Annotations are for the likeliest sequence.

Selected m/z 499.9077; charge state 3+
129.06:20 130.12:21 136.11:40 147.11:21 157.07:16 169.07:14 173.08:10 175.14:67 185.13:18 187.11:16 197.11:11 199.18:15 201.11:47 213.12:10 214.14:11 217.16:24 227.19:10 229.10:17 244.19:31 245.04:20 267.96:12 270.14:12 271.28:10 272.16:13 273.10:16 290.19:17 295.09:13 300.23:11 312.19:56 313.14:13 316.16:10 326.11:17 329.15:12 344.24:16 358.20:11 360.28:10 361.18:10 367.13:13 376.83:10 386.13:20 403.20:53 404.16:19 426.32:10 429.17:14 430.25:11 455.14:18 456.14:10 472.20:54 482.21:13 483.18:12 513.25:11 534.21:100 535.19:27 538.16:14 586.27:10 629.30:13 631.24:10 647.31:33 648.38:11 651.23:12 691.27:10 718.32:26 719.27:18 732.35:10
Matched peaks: y1 175.14, y2 290.19, y3 403.20, y4 534.21, y5 647.31, y6 718.32, b2 295.09, b4 538.16, b5 651.23, b5++ 326.11, b7++ 426.32, y1-H2O 157.07, y2-NH3 273.10, y3-NH3 386.13, y5-H2O 629.30, y3 M+1 404.16, y4 M+1 535.19, y5 M+1 648.38
ID: M(ox)M(ox)KDLEALMLDR
Match probability: 0.99
PTMs: oxidation on M1 and oxidation on M2; Molecular formula: C61H108N16O21S3; Monoisotopic mass: 1496.7037 Da; Bonds covered: 9 of 11; Protein match: Phosphoglucomutase-1 (Pgm1, P38652); Protein positions: 441-452

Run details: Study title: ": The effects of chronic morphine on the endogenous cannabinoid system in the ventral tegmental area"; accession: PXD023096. The origin of the sample is Rattus norvegicus. Sample conditions: strain: Sprague Dawley; material: ventral tegmental area tissue; extract: RIPA lysate, SDS-PAGE in-gel trypsin digest. Mass spectrometer used: Orbitrap Fusion Lumos. Fragment masses are of low resolution, good to about 0.5 m/z.